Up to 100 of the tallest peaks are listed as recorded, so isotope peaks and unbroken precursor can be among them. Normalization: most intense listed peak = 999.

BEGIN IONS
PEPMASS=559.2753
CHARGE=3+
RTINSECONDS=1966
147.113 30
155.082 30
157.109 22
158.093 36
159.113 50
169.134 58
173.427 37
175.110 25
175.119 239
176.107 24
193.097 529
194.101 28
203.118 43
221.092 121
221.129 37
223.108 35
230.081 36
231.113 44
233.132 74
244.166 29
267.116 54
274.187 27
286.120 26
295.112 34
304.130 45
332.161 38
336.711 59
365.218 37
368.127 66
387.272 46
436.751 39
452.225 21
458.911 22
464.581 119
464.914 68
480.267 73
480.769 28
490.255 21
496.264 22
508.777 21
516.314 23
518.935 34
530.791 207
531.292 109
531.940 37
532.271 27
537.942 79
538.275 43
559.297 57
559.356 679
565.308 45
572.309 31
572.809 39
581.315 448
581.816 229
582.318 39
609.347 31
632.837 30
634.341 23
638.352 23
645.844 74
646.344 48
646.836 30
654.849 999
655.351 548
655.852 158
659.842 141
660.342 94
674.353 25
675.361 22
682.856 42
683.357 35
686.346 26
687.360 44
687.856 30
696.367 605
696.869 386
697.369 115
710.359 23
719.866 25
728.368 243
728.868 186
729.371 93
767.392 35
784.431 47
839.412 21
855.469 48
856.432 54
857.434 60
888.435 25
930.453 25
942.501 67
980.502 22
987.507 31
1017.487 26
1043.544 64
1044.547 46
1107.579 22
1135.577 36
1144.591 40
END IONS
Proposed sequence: GYM[Oxidation]FTTSAEREIVR - almost certain
Chemical formula: C72H114N20O24S; Monoisotopic mass: 1674.8036 Da; Precursor error: +0.3 ppm; Share of listed intensity explained: 70%; Precursor neutral mass: 1674.804 Da; Order not fixed by the main ion series: G1-Y2, A8-E9
Peak annotations: 157.109 [y1-H2O], 158.093 [y1-NH3], 175.119 [y1], 193.097 [a2], 194.101 [a2 iso1], 221.092 [b2], 267.116 [internal M[Oxidation]F-CO], 274.187 [y2], 295.112 [internal M[Oxidation]F], 304.130 [b3-CH4SO], 336.711 [y5²⁺], 368.127 [b3], 387.272 [y3], 436.751 [y7²⁺], 480.267 [y8²⁺], 480.769 [y8²⁺ iso1], 516.314 [y4], 530.791 [y9²⁺], 531.292 [y9²⁺ iso1], 537.942 [p-CH4SO³⁺], 538.275 [p-CH4SO³⁺ iso1], 572.309 [y10-H2O²⁺], 572.809 [y10-H2O²⁺ iso1], 581.315 [y10²⁺], 581.816 [y10²⁺ iso1], 582.318 [y10²⁺ iso2], 645.844 [y11-H2O²⁺], 646.344 [y11-H2O²⁺ iso1], 654.849 [y11²⁺], 655.351 [y11²⁺ iso1], 655.852 [y11²⁺ iso2], 696.367 [y12-CH4SO²⁺], 696.869 [y12-CH4SO²⁺ iso1], 697.369 [y12-CH4SO²⁺ iso2], 728.368 [y12²⁺], 728.868 [y12²⁺ iso1], 729.371 [y12²⁺ iso2], 784.431 [y6-NH3], 855.469 [y7-NH3], 942.501 [y8-NH3], 1043.544 [y9-NH3], 1044.547 [y9-NH3 iso1], 1144.591 [y10-NH3]

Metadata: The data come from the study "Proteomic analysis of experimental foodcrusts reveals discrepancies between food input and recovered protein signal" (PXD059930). Foodcrust extracted in 6 M GuHCl, reduced/alkylated (TCEP/CAA), SP3 bead clean-up, trypsin digestion, C18 ZipTip desalting; nanoLC C18 on Orbitrap Fusion, positive mode DDA top12, HCD. The protein sample was treated with trypsin for digestion. Acquisition: HCD on Orbitrap Fusion.